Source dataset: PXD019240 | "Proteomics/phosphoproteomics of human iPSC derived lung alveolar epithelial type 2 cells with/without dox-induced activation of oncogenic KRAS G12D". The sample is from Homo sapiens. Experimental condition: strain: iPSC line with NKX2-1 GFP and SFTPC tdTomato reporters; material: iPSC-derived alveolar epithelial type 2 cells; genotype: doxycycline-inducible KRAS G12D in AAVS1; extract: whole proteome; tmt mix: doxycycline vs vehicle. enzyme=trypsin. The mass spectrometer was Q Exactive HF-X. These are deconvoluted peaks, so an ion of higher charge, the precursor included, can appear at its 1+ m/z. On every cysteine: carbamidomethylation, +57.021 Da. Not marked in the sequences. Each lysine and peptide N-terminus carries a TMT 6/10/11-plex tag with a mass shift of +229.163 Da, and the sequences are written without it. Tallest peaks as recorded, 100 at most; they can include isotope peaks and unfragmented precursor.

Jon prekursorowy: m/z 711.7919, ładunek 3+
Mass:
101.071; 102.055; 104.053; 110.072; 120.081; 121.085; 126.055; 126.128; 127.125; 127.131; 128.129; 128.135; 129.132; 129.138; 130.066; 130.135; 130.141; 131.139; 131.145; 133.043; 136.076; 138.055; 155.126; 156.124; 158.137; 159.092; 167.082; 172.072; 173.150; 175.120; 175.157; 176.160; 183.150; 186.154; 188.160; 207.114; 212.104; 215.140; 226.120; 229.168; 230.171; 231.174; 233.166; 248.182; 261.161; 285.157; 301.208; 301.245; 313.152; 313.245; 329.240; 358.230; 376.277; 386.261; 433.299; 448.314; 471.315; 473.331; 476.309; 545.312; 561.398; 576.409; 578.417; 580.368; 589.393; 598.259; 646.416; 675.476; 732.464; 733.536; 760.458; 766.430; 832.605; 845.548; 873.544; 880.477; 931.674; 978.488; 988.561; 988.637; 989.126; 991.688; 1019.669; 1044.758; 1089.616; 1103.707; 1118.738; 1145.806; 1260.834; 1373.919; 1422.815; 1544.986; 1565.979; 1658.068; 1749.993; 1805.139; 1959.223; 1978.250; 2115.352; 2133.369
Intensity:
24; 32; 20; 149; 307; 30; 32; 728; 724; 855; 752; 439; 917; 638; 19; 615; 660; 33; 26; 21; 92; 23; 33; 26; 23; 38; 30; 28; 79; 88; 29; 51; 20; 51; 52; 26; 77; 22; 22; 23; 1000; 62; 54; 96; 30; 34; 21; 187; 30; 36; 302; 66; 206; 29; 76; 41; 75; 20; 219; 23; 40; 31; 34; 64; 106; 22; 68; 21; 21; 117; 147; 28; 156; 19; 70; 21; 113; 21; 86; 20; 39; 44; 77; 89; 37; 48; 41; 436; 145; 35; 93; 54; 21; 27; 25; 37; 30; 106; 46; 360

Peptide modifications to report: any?
Yes, modified as follows: deamidation on N7.

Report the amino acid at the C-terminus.
That is lysine (K).

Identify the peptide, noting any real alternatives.
1. VFIGNLN(deam)TLVVKK (99%)

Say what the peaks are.
tag ion 230.171, tag reporter 129.132, tag reporter 127.131, tag reporter 128.129, tag reporter 126.128, tag reporter 127.125, tag reporter 130.141, tag reporter 129.138, tag reporter 130.135, tag reporter 128.135, y6 1145.806, prec 2133.369, immonium F 120.081, b1 329.240, b2 476.309, y1 376.277, a1 301.245, y3 832.605, b5 760.458, y7 1260.834, y2 733.536, y4 931.674, b3 589.393, y5 1044.758, b7 988.561, b6 873.544, b4 646.416, tag ion iso1 231.174, y10 1544.986, FI-28 internal 233.166, a2 448.314, a3 561.398, y12 1805.139, b8 1089.616, y8 1373.919, IGN internal 285.157, tag reporter 131.139, FI internal 261.161, immonium F iso1 121.085, GN internal 172.072, y11 1658.068, tag reporter 131.145, TL internal 215.140, a5 732.464, a6 845.548

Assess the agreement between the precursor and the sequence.
Theoretical m/z = 711.7920, thus error = -0.1 ppm.

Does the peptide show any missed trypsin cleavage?
1: after K12.

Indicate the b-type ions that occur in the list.
b1, b2, b3, b4, b5, b6, b7 and b8.

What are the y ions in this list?
y1, y2, y3, y4, y5, y6, y7, y8, y10, y11 and y12.